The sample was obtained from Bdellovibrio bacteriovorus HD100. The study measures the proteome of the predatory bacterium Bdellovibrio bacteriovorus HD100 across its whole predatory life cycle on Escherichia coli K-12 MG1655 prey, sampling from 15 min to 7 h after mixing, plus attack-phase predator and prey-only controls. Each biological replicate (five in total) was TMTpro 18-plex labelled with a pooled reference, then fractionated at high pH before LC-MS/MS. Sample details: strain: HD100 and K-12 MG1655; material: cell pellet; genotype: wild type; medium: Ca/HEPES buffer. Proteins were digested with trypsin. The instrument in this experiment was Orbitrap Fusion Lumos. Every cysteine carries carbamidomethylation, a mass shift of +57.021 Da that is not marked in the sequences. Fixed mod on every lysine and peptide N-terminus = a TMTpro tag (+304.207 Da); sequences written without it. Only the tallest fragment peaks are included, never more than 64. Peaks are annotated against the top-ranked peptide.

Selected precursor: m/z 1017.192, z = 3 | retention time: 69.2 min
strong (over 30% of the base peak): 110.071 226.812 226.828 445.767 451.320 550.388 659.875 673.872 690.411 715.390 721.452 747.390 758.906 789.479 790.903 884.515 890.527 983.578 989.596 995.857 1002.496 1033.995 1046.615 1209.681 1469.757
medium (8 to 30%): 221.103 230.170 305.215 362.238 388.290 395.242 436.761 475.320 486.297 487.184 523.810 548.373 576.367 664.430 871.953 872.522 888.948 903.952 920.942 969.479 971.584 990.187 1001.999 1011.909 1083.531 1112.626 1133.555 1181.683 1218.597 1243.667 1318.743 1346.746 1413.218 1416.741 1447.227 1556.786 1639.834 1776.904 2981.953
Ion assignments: 110.071: imm(H), 305.215: whole tag, 362.238: b1, 451.320: y1, 475.320: b2, 487.184: PEME internal, 548.373: a3, 550.388: y2, 576.367: b3, 664.430: y3, 673.872: b10(2+), 690.411: b4, 721.452: y4, 747.390: b11(2+), 789.479: b5, 790.903: b12(2+), 872.522: b6-H2O, 884.515: y5, 888.948: y13-CH4SO(2+), 890.527: b6, 903.952: b14(2+), 920.942: y13(2+), 969.479: b15(2+), 971.584: b7-H2O, 983.578: y6, 989.596: b7, 995.857: parent-CH4SO(3+), 1033.995: b16(2+), 1046.615: b8, 1083.531: b17(2+), 1112.626: y7, 1181.683: a9, 1209.681: b9, 1243.667: y8, 1318.743: a10, 1346.746: b10, 1469.757: y10, 1556.786: y11, 1639.834: y12-CH4SO
Hits: {"GLTNVTVGYHM[Oxidation]SPEMEVYGNVK": "almost certain"}
Formula: C122[13C]14H215N29[15N]4O41S2 | Calculated monoisotopic mass: 3048.5546 Da | Explained intensity: 70% | Backbone bonds with an ion: 20 of 21 | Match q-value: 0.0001 | Protein: Major outer membrane protein (Bd0427, Q6MQN4) | Location: 191-212 | Taxon: Bdellovibrio bacteriovorus | Residues whose order the peaks leave open: P13-E14